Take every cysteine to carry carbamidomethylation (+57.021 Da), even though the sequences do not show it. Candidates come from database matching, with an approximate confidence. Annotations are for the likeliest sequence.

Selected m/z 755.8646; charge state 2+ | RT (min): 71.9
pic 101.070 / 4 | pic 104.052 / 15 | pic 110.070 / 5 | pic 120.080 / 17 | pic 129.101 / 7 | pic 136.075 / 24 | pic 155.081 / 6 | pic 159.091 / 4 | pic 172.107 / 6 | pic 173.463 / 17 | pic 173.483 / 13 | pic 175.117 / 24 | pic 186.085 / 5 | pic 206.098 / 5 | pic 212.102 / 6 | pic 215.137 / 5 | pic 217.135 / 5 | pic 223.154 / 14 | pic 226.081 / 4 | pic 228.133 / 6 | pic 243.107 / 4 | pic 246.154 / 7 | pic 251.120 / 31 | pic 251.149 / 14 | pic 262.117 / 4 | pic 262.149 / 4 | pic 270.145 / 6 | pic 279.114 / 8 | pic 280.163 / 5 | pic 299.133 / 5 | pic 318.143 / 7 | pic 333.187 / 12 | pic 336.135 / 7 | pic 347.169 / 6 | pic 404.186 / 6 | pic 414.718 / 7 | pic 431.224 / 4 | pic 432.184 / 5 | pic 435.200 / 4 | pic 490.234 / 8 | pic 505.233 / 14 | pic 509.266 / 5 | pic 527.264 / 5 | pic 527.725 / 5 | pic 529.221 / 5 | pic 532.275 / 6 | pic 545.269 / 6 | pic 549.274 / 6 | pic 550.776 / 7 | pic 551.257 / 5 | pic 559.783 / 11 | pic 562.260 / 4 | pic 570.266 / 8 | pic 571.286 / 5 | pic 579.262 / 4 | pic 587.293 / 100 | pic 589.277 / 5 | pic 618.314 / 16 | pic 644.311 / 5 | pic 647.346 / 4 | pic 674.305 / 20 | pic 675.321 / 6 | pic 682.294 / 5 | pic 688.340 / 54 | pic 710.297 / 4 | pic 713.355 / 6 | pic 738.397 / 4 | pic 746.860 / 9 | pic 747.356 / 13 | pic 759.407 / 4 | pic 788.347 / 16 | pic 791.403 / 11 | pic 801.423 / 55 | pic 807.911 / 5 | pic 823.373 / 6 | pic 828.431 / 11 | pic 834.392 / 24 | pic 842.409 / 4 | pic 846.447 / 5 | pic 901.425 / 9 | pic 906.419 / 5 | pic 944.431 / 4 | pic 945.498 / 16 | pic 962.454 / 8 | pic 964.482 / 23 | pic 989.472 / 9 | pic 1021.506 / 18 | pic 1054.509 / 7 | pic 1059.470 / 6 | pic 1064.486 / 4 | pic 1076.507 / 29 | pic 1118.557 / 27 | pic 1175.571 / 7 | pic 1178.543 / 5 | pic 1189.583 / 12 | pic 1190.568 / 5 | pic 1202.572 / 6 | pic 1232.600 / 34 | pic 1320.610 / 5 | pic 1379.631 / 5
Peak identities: 175.117 is y1 +R | 262.149 is y2 +S | 587.293 is y5 +PPM | 688.340 is y6 +T | 801.423 is y7 +L | 964.482 is y8 +Y | 1021.506 is y9 +G | 1118.557 is y10 +P | 559.783 is y10++ | 1175.571 is y11 +G | 1232.600 is y12 +G | 279.114 is b2 +MF | 336.135 is b3 +G | 710.297 is b7 | 823.373 is b8 +L | 570.266 is y5-NH3 | 550.776 is y10-H2O++ | 529.221 is b6-H2O | 906.419 is b9-H2O | 251.120 is a2 | 682.294 is a7 | 155.081 is internal-GP | 212.102 is internal-GGP | 215.137 is internal-LT | 262.117 is internal-FGG | 318.143 is internal-PGY | 431.224 is internal-PGYL | 532.275 is internal-PGYLT | 104.052 is M immonium | 120.080 is F immonium | 136.075 is Y immonium
Candidate: MFGGPGYLTPPMSR, probability 0.99
PTMs: none
Monoisotopic mass: 1509.7108 Da
Share of listed intensity explained: 50%
Bond coverage: 10 of 13
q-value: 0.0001
Stretches of unproven order: M1-F2, P10-M12

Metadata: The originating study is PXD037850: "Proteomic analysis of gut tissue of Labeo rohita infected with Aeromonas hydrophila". Species: Labeo rohita. The sample: material: intestine tissue; treatment: vehicle (PBS injection); time: 48 hours post infection. The proteins were cleaved with trypsin. MS/MS on Orbitrap Fusion, fragmentation by HCD.